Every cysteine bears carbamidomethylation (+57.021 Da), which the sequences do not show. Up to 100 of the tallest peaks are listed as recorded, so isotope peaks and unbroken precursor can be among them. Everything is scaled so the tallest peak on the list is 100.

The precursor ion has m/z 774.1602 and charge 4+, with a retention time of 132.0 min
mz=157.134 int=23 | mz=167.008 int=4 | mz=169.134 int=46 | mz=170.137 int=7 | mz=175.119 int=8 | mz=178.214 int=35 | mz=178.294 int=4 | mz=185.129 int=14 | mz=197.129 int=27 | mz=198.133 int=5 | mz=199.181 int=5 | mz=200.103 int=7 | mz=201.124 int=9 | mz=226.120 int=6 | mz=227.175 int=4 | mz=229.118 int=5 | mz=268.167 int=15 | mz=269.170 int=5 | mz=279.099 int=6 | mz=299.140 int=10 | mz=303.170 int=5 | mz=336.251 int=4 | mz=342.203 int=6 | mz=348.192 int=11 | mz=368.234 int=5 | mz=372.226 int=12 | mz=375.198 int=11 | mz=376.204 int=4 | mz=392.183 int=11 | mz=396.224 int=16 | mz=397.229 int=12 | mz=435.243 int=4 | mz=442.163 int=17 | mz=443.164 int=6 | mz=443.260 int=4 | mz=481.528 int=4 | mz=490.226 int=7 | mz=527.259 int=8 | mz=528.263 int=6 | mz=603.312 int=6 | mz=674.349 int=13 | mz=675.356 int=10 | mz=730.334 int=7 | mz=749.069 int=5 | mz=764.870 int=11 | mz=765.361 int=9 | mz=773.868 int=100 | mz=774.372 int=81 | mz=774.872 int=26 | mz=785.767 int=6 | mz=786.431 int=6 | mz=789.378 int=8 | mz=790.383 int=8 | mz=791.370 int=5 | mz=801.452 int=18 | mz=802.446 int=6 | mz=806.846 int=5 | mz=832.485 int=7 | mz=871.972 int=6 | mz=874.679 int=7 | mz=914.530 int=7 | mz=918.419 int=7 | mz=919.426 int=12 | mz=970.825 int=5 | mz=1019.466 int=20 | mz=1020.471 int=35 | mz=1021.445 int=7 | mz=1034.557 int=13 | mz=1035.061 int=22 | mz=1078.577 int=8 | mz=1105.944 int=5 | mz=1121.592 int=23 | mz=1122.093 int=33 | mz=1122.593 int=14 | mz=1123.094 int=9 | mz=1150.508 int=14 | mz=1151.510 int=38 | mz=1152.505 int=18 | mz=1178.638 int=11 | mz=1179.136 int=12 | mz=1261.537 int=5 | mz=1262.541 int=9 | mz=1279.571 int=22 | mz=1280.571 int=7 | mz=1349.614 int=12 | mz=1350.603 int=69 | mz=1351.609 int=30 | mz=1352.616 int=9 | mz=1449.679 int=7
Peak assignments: y3 (372.23), y4 (443.26), y8 (801.45), y9 (914.53), y16²⁺ (871.97), y19²⁺ (1034.56), y21²⁺ (1121.59), y22³⁺ (785.77), b2 (185.13), b3 (348.19), a2 (157.13), y19²⁺ isotope (1035.06), y21²⁺ isotope (1122.09), y21²⁺ 2nd isotope (1122.59), y21²⁺ 3rd isotope (1123.09)
ID: ALYYDLISSPDIHGTYKELLGTVTAPQK
Chance of being right: 90%
Close rivals: none
Modifications: none
Calculated monoisotopic mass: 3092.6070 Da
Mass error: +1.5 ppm
Precursor neutral mass: 3092.612 Da
Residues the ladder does not order: A1-L2, Y4-L6, P10-I12, H13-L19, G21-T24, P26-K28

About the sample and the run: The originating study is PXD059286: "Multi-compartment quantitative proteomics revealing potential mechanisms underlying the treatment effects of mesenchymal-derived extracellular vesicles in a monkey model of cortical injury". Source species: Macaca mulatta. Conditions of this sample: material: depleted plasma; health: cortical injury of primary motor cortex; time: 14 days after injury (before second infusion). Proteolytic enzyme: trypsin. Instrument used: Orbitrap Fusion Lumos. Fragmentation used: HCD.